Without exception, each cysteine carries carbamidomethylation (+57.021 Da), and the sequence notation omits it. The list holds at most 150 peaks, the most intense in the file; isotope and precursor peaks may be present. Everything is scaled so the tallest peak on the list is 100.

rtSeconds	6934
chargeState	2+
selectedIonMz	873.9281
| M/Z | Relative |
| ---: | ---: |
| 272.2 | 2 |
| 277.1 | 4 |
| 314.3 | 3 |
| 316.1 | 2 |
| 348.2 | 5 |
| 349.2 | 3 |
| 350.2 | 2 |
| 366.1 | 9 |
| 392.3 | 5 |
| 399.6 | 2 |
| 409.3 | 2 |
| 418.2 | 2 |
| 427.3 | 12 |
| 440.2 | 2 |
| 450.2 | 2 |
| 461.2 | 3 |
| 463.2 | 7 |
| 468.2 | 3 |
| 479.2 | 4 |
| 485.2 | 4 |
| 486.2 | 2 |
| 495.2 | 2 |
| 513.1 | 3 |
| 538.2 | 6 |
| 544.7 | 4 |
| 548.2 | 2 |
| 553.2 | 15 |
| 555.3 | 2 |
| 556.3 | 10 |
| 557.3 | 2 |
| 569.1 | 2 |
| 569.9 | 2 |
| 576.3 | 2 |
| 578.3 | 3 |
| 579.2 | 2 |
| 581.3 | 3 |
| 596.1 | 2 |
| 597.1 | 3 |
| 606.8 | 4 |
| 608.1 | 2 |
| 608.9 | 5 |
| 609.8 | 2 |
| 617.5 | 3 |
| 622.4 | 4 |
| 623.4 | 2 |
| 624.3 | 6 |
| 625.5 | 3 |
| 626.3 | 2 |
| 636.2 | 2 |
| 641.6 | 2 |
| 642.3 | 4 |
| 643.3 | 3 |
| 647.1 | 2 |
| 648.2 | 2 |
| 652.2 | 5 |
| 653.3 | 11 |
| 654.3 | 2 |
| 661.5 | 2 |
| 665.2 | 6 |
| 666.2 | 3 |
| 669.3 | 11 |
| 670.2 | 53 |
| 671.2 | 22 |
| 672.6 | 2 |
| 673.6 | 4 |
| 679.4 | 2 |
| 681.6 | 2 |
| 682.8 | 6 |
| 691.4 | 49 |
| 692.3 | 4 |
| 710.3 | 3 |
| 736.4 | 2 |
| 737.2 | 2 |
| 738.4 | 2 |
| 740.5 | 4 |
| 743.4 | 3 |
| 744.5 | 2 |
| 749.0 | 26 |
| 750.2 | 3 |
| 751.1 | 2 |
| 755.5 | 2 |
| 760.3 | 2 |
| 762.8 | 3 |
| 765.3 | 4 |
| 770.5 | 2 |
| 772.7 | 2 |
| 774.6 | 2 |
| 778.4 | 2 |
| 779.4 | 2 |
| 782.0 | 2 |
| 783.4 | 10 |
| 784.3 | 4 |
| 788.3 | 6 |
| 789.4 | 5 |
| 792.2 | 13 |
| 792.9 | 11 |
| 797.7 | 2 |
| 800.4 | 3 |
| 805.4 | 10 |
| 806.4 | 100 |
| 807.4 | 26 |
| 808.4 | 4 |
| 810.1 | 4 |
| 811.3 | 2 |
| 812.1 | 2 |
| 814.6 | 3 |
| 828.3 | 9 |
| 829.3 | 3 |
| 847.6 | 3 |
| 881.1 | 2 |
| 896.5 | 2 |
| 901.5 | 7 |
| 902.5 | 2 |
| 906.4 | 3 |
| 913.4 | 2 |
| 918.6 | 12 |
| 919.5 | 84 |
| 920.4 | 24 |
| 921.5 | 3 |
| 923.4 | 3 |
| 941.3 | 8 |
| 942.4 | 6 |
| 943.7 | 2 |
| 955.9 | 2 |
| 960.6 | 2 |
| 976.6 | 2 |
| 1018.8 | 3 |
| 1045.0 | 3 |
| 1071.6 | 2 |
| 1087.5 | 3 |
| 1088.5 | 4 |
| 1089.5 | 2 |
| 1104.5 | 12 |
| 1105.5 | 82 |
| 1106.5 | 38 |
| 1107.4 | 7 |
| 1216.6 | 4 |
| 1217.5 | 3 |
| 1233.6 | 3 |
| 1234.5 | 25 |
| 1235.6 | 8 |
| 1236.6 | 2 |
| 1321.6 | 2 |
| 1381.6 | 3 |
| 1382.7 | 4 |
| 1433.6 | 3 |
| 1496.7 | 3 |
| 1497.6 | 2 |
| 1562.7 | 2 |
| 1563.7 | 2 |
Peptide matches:
- YSDFEWLK[Label:13C(6)15N(2)]NELER[Label:13C(6)15N(4)] (confidence 99%)
Molecular formula: C67[13C]12H113N13[15N]6O25
Calculated mass: 1745.8380 Da
Matched intensity: 68%
From protein: Sorting nexin-12 (SNX12, Q9UMY4)
Protein positions: 72-84
Taxon: Homo sapiens
Assigned peaks:
427.3  y3
556.3  y4
670.2  y5
806.4  y6
919.5  y7
1105.5  y8
553.2  y8²⁺
1234.5  y9
1381.6  y10
691.4  y10²⁺
1496.7  y11
749.0  y11²⁺
792.2  y12²⁺
366.1  b3
513.1  b4
642.3  b5
828.3  b6
941.3  b7
1433.6  b11
1562.7  b12
652.2  y5-H2O
653.3  y5-NH3
788.3  y6-H2O
901.5  y7-H2O
1087.5  y8-H2O
1088.5  y8-NH3
1216.6  y9-H2O
783.4  y12-H2O²⁺
923.4  b7-H2O
485.2  a4
913.4  a7
557.3  y4 M+1
654.3  y5-NH3 M+1
671.2  y5 M+1
807.4  y6 M+1
829.3  b6 M+1
920.4  y7 M+1
942.4  b7 M+1
1089.5  y8-NH3 M+1
1106.5  y8 M+1
1217.5  y9-H2O M+1
1235.6  y9 M+1
1497.6  y11 M+1
1563.7  b12 M+1

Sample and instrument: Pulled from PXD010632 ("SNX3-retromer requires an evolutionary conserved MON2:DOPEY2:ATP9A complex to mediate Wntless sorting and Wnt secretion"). Species: Homo sapiens. Recorded for this sample: strain: RPE-1; material: cell lysate; extract: GFP nanotrap immunoprecipitation; silac channels: GFP (light), GFP-SNX3 (medium), GFP-SNX12 (heavy). Proteins were proteolysed with trypsin. Acquisition: CID on LTQ Orbitrap Velos. Fragments were measured at unit resolution, so match them within 0.5 m/z.